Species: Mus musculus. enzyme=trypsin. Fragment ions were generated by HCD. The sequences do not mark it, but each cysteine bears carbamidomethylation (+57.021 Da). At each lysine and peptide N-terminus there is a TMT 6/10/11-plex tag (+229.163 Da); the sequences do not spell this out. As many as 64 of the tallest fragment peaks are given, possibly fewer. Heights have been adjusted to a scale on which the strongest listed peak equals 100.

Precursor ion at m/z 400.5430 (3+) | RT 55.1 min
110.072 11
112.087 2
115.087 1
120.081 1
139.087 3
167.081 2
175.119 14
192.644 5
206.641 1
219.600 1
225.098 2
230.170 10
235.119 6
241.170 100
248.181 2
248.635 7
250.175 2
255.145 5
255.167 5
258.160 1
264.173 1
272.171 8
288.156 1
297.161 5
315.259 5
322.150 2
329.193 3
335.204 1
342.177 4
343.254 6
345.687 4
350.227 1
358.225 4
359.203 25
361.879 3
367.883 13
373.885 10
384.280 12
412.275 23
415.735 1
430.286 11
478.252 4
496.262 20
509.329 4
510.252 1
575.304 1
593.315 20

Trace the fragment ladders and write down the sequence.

The 3+ precursor ion, m/z 400.5430, has neutral mass 1198.607 Da.

y series | from C-terminus | start H2O + H+ (19.018):
y1 175.119: +156.101 = R
y2 272.171: +97.052 = P
y3 359.203: +87.032 = S
y4 496.262: +137.059 = H
y5 593.315: +97.053 = P
Final y -> MH+: 606.30 = residues not identified by this step

Reading the b ions from the N-terminus, with a proton (1.007) as the start:
b1 343.254: +342.247 = L/I with the terminal +229.16
b2 510.252: +166.998 = S(+79.97)

The complement of y 593.315 lies 97.05 from b 510.252: P

matched_peptide = LS(+79.97)PPHSPR; calculated_mass = 1198.606 Da. The mass differences alone cannot distinguish L from I.

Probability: 0.99
Ion assignments: 110.072 = Imm-H | 112.087 = Imm-R-NH3 | 175.119 = y1 | 225.098 = internal HS | 230.170 = cleaved tag | 235.119 = internal PH | 248.635 = y4++ | 255.145 = y2-NH3 | 272.171 = y2 | 288.156 = y5-H2O++ | 297.161 = y5++ | 315.259 = a1 | 322.150 = internal PHS | 342.177 = y3-NH3 | 343.254 = b1 | 345.687 = y6++ | 359.203 = y3 | 367.883 = p-H3PO4+++ | 412.275 = b2-H3PO4 | 415.735 = b6-H3PO4++ | 478.252 = y4-H2O | 496.262 = y4 | 509.329 = b3-H3PO4 | 510.252 = b2 | 575.304 = y5-H2O | 593.315 = y5